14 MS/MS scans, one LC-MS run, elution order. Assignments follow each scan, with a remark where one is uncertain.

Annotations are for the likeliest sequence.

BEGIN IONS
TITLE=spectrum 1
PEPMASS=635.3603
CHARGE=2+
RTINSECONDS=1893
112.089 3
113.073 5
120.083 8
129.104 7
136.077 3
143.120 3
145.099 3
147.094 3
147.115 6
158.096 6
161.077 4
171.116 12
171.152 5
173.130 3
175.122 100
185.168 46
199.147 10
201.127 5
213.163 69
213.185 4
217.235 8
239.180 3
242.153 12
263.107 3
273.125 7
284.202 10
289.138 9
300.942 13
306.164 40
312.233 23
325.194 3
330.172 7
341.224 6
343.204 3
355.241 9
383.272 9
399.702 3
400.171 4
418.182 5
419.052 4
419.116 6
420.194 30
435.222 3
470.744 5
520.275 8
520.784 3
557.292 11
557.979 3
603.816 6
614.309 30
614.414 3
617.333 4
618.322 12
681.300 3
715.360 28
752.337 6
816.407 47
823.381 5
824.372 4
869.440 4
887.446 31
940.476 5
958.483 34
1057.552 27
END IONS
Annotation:
175.122	y1
213.163	b2
816.407	y8
185.168	a2
958.483	y10
887.446	y9
614.309	y6
715.360	y7
1057.552	y11
312.233	b3
242.153	internal VAA
171.116	internal VA
557.292	y5
284.202	internal IVA
383.272	b4
355.241	internal IVAA
520.275	y11-H2O++
158.096	y1-NH3
470.744	y10-H2O++
940.476	y10-H2O
869.440	y9-H2O
112.089	imm R-NH3
143.120	internal VA-CO
343.204	internal VAAT
399.702	y8-H2O++
435.222	y9-H2O++
Candidates:
  VIVAATTGGH[Oxidation]TAR, more likely than not

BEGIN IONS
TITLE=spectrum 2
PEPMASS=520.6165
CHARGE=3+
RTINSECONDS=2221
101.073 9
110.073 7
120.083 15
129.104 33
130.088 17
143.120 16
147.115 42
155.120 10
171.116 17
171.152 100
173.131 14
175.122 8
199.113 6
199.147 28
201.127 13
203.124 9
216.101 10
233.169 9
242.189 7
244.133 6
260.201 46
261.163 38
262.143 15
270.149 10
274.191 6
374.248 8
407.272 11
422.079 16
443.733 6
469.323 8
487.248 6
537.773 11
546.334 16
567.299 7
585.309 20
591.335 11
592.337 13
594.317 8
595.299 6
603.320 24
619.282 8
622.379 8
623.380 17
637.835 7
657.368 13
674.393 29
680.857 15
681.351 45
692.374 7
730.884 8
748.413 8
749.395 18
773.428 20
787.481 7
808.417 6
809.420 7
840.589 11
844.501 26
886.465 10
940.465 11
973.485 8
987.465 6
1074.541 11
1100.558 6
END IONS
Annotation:
171.152	a2
681.351	y13++
147.115	y1
129.104	y1-H2O
199.147	b2
585.309	y11-H2O++
749.395	y7
130.088	y1-NH3
262.143	y2
537.773	y10++
1074.541	y10
886.465	y8
730.884	y14++
973.485	y9
594.317	y11++
637.835	y12++
110.073	imm H
692.374	y6
244.133	y2-H2O
487.248	y9++
443.733	y8++
Candidates:
  VVSSITSHGPGYLN[Deamidated]K, highly likely
Precursor error: +18.3 ppm; Bond coverage: 11 of 14; Stretches of unproven order: P10-L13

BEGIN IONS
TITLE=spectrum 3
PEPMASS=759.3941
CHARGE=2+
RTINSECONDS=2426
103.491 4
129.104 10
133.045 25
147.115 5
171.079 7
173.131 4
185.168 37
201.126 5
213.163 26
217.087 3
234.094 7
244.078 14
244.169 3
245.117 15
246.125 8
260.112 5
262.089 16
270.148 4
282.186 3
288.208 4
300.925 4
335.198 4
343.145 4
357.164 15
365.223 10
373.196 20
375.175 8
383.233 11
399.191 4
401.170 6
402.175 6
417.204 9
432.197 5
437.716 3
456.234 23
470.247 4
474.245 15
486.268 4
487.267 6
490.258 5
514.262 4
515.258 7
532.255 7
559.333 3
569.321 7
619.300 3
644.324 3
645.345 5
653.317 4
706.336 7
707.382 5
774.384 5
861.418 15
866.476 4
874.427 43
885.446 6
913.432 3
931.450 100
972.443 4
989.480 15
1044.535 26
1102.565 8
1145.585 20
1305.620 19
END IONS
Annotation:
931.450	y9
874.427	y8
185.168	a2
1044.535	y10
213.163	b2
133.045	imm C(cam)
456.234	b4-H2O
1145.585	y11
373.196	b3
1305.620	y12
262.089	internal C[Carbamidomethyl]T
474.245	b4
357.164	internal C[Carbamidomethyl]TI-H2O
244.078	internal C[Carbamidomethyl]T-H2O
129.104	y1-H2O
375.175	internal C[Carbamidomethyl]TI
234.094	internal C[Carbamidomethyl]T-CO
569.321	b5-H2O
706.336	y6
147.115	y1
432.197	internal C[Carbamidomethyl]TIG
490.258	y4
260.112	internal VC[Carbamidomethyl]
514.262	y10-NH3++
653.317	y12++
217.087	internal SE
619.300	y5
913.432	y9-H2O
437.716	y8++
Candidates:
  IVC[Carbamidomethyl]TIGPASES[Formyl]VEK, highly likely
Precursor error: +19.3 ppm; Bond coverage: 9 of 13; Protein: Pyruvate kinase (pyk, A0A1D2LXA8); Taxon: Brochothrix thermosphacta; Stretches of unproven order: I1-V2, P7-A8, S11-E13

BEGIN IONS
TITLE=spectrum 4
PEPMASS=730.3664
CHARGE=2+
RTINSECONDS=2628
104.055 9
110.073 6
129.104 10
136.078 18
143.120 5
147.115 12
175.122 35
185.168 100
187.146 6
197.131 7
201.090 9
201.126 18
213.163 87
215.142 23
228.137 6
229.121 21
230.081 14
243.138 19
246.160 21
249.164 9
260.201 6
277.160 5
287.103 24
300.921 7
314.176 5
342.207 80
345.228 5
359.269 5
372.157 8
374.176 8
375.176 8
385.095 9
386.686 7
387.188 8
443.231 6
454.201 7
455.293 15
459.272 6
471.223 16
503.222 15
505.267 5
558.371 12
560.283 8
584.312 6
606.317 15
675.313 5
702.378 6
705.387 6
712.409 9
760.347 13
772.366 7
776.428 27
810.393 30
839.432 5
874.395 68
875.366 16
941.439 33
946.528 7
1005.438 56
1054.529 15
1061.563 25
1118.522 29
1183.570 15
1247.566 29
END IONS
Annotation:
185.168	a2
213.163	b2
342.207	b3
874.395	y8
1005.438	y9
175.122	y1
941.439	y9-CH4SO
810.393	y8-CH4SO
1247.566	y11
1118.522	y10
215.142	internal EL-CO
246.160	y2
229.121	internal VE
243.138	internal EL
201.126	internal VE-CO
471.223	y9-CH4SO++
1054.529	y10-CH4SO
1183.570	y11-CH4SO
503.222	y9++
455.293	b4
606.317	y5
760.347	y7
104.055	imm M
459.272	y4
345.228	y3
Candidates:
  LVELMNN[Ammonia-loss]GM[Oxidation]NVAR, more likely than not
  LVELMN[Ammonia-loss]NGM[Oxidation]NVAR, less likely
These differ only in where the modification sits.

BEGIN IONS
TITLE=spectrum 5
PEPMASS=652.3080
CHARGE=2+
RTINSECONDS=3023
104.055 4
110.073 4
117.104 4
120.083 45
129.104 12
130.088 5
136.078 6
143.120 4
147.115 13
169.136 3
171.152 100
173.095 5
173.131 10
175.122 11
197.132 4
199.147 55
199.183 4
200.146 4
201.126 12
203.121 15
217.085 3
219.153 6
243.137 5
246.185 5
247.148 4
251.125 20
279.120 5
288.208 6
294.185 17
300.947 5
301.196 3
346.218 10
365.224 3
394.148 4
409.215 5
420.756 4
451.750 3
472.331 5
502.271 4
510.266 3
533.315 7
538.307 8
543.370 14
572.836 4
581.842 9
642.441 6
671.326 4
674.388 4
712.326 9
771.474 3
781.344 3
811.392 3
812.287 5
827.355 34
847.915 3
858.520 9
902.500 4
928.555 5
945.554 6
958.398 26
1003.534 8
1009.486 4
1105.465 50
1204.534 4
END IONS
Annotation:
171.152	a2
199.147	b2
1105.465	y9
120.083	imm F
827.355	y7
958.398	y8
251.125	internal FM-CO
294.185	y2
147.115	y1
129.104	y1-H2O
346.218	b3
712.326	y6
219.153	internal VF-CO
279.120	internal FM
130.088	y1-NH3
409.215	y3
394.148	internal FMD
1204.534	y10
247.148	internal VF
104.055	imm M
217.085	internal TD
510.266	y4
Candidates:
  VVFMDS[Formyl]STDFK, about even
  VVFMDSS[Formyl]TDFK, about even
These differ only in where the modification sits.
Protein: Large ribosomal subunit protein bL31B (rpmE2, A0A1D2LJ72); Taxon: Brochothrix thermosphacta

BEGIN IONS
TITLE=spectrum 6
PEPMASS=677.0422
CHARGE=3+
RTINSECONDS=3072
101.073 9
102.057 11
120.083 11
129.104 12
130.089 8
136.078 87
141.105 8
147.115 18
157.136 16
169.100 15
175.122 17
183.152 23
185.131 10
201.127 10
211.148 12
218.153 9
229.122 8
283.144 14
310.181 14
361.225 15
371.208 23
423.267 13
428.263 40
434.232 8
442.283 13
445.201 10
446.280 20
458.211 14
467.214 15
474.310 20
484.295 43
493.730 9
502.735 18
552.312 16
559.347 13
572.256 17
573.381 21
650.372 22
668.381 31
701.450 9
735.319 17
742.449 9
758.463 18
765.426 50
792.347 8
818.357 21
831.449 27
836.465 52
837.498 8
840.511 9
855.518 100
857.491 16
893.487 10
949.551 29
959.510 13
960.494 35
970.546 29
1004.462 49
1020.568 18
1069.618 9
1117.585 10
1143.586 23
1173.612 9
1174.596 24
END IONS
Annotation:
855.518	y8
136.078	imm Y
484.295	b4
428.263	y8++
668.381	b6
970.546	y9
831.449	b7
183.152	internal IP-CO
371.208	b3
650.372	b6-H2O
573.381	y5
474.310	y4
758.463	y7
175.122	y1
361.225	y3
283.144	internal PGQ
959.510	b8
211.148	internal IP
120.083	b2-NH3++
201.127	internal IS
1173.612	b10
1069.618	y10
101.073	imm Q
229.122	internal DI
Candidates:
  RVDIPSYQVDPGQVISVR via the M+1 peak, more likely than not
  RVDIPSYQ[Deamidated]VDPGQVISVR, less likely
Deamidation and a 13C precursor both add about 1 Da.
Protein: Small ribosomal subunit protein uS4 (rpsD, A0A1D2KMZ7); Taxon: Brochothrix thermosphacta

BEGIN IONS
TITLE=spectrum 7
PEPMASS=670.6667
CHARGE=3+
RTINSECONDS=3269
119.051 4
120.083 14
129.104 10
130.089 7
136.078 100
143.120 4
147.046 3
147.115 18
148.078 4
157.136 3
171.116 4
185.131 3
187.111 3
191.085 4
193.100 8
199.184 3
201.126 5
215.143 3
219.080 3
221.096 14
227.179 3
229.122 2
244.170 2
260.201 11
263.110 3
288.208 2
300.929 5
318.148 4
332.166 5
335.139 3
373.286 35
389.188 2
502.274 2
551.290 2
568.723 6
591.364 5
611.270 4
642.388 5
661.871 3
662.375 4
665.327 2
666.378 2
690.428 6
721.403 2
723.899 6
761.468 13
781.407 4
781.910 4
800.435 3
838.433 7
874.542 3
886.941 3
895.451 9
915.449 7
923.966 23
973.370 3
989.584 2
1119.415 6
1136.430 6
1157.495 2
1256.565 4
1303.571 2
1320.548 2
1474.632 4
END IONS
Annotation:
136.078	imm Y
373.286	y3
923.966	y16++
147.115	y1
221.096	b2
761.468	y6
260.201	y2
129.104	y1-H2O
895.451	y15++
193.100	a2
838.433	y14++
915.449	y16-NH3++
130.089	y1-NH3
723.899	y12++
568.723	b10++
1136.430	b10
690.428	y5
1119.415	b10-NH3
591.364	y4
332.166	internal W[Dioxidation]L
201.126	internal DI-CO
171.116	internal AV
781.910	y13++ M+1
318.148	internal VW[Dioxidation]
781.407	y13++
143.120	internal AV-CO
157.136	internal IA-CO
335.139	b3
185.131	internal IA
199.184	internal LL-CO
227.179	internal LL
886.941	y15-NH3++
229.122	internal DI
666.378	y11++
502.274	internal IAVW[Dioxidation]
389.188	internal AVW[Dioxidation]
989.584	y8
Candidates:
  YGNNDDRADDIAVW[Dioxidation]LLK, highly likely
Precursor error: +14.5 ppm; Bond coverage: 14 of 16; Stretches of unproven order: R7-D9

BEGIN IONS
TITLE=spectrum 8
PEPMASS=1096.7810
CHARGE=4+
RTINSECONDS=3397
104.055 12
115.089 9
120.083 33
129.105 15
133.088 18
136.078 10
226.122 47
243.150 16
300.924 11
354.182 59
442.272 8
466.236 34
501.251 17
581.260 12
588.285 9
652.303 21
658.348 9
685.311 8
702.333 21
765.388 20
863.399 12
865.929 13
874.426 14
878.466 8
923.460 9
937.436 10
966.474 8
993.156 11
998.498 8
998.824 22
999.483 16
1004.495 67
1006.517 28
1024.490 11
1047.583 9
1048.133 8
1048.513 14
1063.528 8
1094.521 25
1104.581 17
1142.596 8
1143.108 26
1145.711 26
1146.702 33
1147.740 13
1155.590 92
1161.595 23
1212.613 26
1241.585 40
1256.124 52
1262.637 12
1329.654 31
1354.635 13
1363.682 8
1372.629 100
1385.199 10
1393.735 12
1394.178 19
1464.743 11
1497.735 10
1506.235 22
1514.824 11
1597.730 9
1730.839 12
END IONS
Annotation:
1372.629	b12
1155.590	y22++
1004.495	y28+++
354.182	internal PQQ
1256.124	y24++
226.122	internal PQ
1241.585	b11
466.236	y4
120.083	imm F
1329.654	y25++
1006.517	y19++
1212.613	y23++
1094.521	b10
1161.595	y11
1506.235	y28++
652.303	y6
702.333	internal PQQFSN
765.388	y7
1104.581	y10
501.251	internal PQQF
129.105	y1-H2O
874.426	b8
1354.635	b12-H2O
865.929	y16++
1730.839	y16
104.055	imm M
1262.637	y12
581.260	y5
863.399	b15++
1464.743	y14
136.078	imm Y
1497.735	y28-NH3++
658.348	b6
1597.730	b14
588.285	internal PQQFS
442.272	b4
1363.682	y13
878.466	y8
1063.528	y20++
Candidates:
  AKELSETDGYFMPQQFSNPSNPAIHETTTGPEILADFGDK via the M+1 peak, highly likely
Bond coverage: 24 of 39; Protein: Cysteine synthase (cysK, A0A2X0PVX8); Taxon: Brochothrix thermosphacta; Stretches of unproven order: A1-L4, S5-E6, T7-D8, G9-Y10, P13-Q14, P19-S20, P22-I24, H25-E26, P31-E32, F37-K40

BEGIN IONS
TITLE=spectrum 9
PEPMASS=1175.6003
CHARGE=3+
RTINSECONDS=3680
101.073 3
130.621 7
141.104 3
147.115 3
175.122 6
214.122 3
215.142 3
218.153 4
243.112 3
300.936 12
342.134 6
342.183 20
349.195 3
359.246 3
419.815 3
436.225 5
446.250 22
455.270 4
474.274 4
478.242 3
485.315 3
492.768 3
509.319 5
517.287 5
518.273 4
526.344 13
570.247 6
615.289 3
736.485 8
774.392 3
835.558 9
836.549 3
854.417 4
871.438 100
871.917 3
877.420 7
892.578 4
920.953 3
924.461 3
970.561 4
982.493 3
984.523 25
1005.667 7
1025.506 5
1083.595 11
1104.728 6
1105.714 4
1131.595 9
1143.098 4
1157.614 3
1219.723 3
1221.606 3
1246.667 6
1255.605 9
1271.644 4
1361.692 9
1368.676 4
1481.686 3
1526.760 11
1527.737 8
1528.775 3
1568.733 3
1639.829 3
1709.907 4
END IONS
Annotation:
871.438	y8
984.523	y9
526.344	b4
1083.595	y10
1361.692	y12
835.558	b7
736.485	b6
1005.667	b9
570.247	internal PDEID
342.134	internal PDE
1246.667	y11
175.122	y1
1104.728	b10
509.319	b4-NH3
436.225	y8++
474.274	y4
854.417	y8-NH3
892.578	b8
1709.907	b15
359.246	y3
774.392	y7
492.768	y9++
141.104	b2-H2O++
1221.606	b21++
Candidates:
  [Carbamidomethyl]-KLNIPIVGIVDTNC[Carbamidomethyl]DPDEIDYVIPANDDAIR, less likely

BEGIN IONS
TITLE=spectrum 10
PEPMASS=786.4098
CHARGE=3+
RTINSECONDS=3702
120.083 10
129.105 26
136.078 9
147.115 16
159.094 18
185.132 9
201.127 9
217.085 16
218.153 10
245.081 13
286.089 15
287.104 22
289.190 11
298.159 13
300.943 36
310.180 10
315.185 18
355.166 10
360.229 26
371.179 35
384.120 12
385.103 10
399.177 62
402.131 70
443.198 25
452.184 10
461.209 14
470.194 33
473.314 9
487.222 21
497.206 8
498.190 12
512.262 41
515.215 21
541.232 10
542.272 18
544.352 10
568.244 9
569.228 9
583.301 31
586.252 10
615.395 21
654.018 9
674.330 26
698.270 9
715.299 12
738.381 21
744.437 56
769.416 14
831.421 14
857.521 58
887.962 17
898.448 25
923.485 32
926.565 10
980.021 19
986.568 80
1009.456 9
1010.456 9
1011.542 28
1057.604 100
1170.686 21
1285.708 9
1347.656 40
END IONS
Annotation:
399.177	b4
512.262	b5
1347.656	y12
371.179	a4
923.485	y16++
583.301	b6
674.330	y12++
129.105	y1-H2O
738.381	y13++
980.021	y17++
159.094	imm W
887.962	y15++
147.115	y1
286.089	b3
831.421	y14++
310.180	y2
1010.456	y8 M+1
136.078	imm Y
1009.456	y8
Candidates:
  MN[Ammonia-loss]GILALWKPAGITSHDC[Carbamidomethyl]VYK, more likely than not

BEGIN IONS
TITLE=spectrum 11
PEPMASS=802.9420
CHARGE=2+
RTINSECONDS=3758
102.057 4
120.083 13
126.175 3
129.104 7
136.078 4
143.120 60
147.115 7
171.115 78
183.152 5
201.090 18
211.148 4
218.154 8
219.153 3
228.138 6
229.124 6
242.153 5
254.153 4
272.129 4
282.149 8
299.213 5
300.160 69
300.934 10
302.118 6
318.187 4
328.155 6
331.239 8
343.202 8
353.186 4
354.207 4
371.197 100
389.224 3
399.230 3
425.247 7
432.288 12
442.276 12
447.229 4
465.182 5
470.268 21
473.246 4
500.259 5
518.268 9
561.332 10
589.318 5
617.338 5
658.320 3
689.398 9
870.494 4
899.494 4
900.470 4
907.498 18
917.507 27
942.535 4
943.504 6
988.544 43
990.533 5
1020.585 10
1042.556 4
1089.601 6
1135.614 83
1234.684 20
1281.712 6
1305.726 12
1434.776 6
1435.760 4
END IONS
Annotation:
371.197	b4
1135.614	y10
171.115	b2
300.160	b3
143.120	a2
988.544	y9
917.507	y8
470.268	b5
1234.684	y11
201.090	internal EA
120.083	imm F
1305.726	y12
432.288	y4
561.332	y5
689.398	y6
218.154	y2
343.202	a4
282.149	b3-H2O
331.239	y3
147.115	y1
129.104	y1-H2O
229.124	internal VE
1434.776	y13
617.338	b6
242.153	internal IQ
353.186	b4-H2O
899.494	y8-H2O
318.187	internal AVF
447.229	internal EAVF
102.057	imm E
389.224	internal AVFA
399.230	internal VEAV
Candidates:
  AVEAVFAS[Formyl]IQETLAK, highly likely
Precursor error: +14.8 ppm; Bond coverage: 12 of 14; Protein: HU family DNA-binding protein (hbs, A0A1D2JWY2); Taxon: Brochothrix thermosphacta; Stretches of unproven order: A1-V2, S8-I9

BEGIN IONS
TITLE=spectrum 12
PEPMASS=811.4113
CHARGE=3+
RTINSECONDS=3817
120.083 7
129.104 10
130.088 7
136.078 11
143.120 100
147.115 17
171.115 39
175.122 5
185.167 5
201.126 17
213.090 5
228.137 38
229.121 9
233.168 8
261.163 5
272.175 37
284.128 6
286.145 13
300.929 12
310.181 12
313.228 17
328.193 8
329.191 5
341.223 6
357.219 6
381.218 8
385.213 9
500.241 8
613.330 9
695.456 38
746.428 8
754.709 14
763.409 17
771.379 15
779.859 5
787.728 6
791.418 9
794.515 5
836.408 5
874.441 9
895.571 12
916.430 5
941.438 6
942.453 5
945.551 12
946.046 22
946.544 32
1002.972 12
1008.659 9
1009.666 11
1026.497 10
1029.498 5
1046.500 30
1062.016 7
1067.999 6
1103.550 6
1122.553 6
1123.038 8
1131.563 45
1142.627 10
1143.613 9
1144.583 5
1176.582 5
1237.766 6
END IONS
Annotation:
143.120	a2
1131.563	y21++
171.115	b2
228.137	b3
1046.500	y19++
313.228	a4
201.126	internal LS
147.115	y1
763.409	y7
754.709	y21+++
286.145	internal GVE
310.181	y2
136.078	imm Y
129.104	y1-H2O
229.121	internal VE
874.441	y8-NH3
1123.038	y21-NH3++
381.218	y3
130.088	y1-NH3
120.083	imm F
787.728	y22+++
357.219	internal VGLS
341.223	b4
1122.553	y21-H2O++
779.859	y14++
Candidates:
  AVGLSGYLLGVNPFDQPGVEAYK and a calcium ion in place of two protons (+37.947 Da), position not fixed by the fragments, about even

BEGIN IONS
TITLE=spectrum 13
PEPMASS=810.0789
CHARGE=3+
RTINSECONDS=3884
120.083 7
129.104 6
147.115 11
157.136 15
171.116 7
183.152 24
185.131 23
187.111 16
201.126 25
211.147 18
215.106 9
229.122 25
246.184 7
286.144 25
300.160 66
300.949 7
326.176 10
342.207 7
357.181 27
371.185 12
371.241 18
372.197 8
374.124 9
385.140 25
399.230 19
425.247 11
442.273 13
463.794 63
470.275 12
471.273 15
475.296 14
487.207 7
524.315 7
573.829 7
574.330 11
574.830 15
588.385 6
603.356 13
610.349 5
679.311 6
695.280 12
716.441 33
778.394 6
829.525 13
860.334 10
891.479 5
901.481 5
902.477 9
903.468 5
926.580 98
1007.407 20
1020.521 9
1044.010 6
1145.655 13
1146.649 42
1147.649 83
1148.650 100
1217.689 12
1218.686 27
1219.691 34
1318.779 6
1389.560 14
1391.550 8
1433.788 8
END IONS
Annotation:
926.580	y9
463.794	y9++
716.441	y7
385.140	internal PGDD
201.126	a2
229.122	b2
475.296	y5
1389.560	b12
603.356	y6
829.525	y8
147.115	y1
326.176	internal DIP
342.207	b3
120.083	imm F
1044.010	y19++
129.104	y1-H2O
Candidates:
  DLLSEYDFPGDDIPIIQGSALK and a sodium ion in place of a proton (+21.982 Da), position not fixed by the fragments, about even

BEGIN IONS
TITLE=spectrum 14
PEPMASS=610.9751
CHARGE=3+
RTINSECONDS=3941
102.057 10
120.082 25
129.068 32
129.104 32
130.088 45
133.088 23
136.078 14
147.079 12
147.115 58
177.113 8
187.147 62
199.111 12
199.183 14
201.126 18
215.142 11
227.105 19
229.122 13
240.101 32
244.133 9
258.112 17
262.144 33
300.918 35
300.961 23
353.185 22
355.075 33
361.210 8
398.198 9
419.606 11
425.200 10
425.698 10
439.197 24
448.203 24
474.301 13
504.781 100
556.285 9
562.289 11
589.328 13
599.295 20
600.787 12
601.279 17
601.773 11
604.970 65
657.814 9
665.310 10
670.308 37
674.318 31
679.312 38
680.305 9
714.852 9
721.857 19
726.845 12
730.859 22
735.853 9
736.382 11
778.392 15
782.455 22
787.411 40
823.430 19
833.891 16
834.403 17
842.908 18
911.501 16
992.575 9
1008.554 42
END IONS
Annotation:
604.970	precursor-H2O+++
147.115	y1
130.088	y1-NH3
787.411	y13++
262.144	y2
240.101	b2-H2O
129.104	y1-H2O
674.318	y11++
120.082	imm F
353.185	b3-H2O
730.859	y12++
823.430	y7
721.857	y12-H2O++
842.908	y14-NH3++
258.112	b2
778.392	y13-H2O++
474.301	y4
589.328	y5
600.787	y10++
102.057	a1
665.310	y11-H2O++
244.133	y2-H2O
361.210	y3
Candidates:
  EQLIFPEISFDLVDK with a calcium ion in place of two protons (+37.947 Da) (unlocalised), highly likely
Protein: Large ribosomal subunit protein uL5 (rplE, A0A1D2KUG4); Taxon: Brochothrix thermosphacta

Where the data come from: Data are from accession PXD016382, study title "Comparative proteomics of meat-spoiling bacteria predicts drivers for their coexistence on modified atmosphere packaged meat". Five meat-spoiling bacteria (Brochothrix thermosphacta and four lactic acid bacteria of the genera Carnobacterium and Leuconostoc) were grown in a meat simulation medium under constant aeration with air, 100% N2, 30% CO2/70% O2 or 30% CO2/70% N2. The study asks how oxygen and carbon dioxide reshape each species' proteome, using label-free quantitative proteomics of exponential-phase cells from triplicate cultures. Sample conditions: material: bacterial cells; medium: meat simulation medium; time: exponential growth phase. The enzyme used for digestion was trypsin. Setup: Q Exactive HF-X, HCD.